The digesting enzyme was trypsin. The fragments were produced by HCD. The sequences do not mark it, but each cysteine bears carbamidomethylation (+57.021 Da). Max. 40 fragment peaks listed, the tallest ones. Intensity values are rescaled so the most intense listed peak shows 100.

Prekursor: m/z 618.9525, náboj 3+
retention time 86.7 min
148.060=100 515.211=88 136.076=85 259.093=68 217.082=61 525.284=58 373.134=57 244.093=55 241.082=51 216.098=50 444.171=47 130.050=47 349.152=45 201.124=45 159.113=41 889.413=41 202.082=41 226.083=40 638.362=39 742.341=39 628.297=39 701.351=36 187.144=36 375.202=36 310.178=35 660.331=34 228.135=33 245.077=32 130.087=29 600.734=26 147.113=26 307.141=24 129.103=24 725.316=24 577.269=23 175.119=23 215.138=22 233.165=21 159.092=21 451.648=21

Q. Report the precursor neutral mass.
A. 1853.836 Da [(m/z − 1.00728) × 3].

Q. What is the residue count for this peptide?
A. A total of 16 residues.

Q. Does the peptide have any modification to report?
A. No, none.

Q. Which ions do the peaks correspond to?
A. {"y1 +E": 148.060, "b2 +NE": 244.093, "b3 +E": 373.134, "b4 +A": 444.171, "b5 +A": 515.211, "b6 +I": 628.297, "b7 +N": 742.341, "b8 +F": 889.413, "y1-H2O": 130.050, "y2-H2O": 259.093, "b2-H2O": 226.083, "b7-NH3": 725.316, "a2": 216.098, "int(SN)": 202.082, "int(DE-CO)": 217.082, "int(IN)": 228.135, "int(DE)": 245.077, "int(FSN)": 349.152, "int(INF)": 375.202}

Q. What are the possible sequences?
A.
* NEEAAINFIFSNLDEE (99%)

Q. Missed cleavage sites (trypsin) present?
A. No site was missed.

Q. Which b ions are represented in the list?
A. b2, b3, b4, b5, b6, b7 and b8.

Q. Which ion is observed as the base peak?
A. The m/z 148.060 peak is y1, meaning the last residue (E), charge 1+.

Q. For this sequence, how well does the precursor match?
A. Calculation gives m/z 618.9513, hence an error of +2.0 ppm.